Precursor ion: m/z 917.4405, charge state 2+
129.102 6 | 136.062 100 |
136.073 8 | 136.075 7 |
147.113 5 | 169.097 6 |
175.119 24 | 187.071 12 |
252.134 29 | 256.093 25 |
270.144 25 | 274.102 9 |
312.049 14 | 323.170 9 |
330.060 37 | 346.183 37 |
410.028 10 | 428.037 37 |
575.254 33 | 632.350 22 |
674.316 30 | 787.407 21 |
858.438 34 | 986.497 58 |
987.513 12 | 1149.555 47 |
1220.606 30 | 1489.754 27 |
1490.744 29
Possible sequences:
1) GESAPATAYGAAIVGGDNGR, 0.99
PTMs: none; Calculated mass: 1832.8653 Da; Error: +0.6 ppm; Bond coverage: 12 of 19; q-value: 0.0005
Assignments: 986.497: y11, 1149.555: y12, 346.183: y3, 858.438: y9, 575.254: y6, 674.316: y7, 1220.606: y13, 252.134: int(PAT-H2O), 1489.754: y16, 256.093: b3-H2O, 270.144: int(PAT), 175.119: y1, 787.407: y8, 187.071: b2, 274.102: b3, 136.075: imm(Y), 169.097: int(AP)

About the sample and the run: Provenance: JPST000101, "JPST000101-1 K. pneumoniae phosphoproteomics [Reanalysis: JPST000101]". The sample was sourced from Klebsiella pneumoniae. Experimental condition: extract: phosphopeptide enrichment. Peptides were generated by digestion with trypsin. The mass spectrometer used for acquisition was TripleTOF 5600.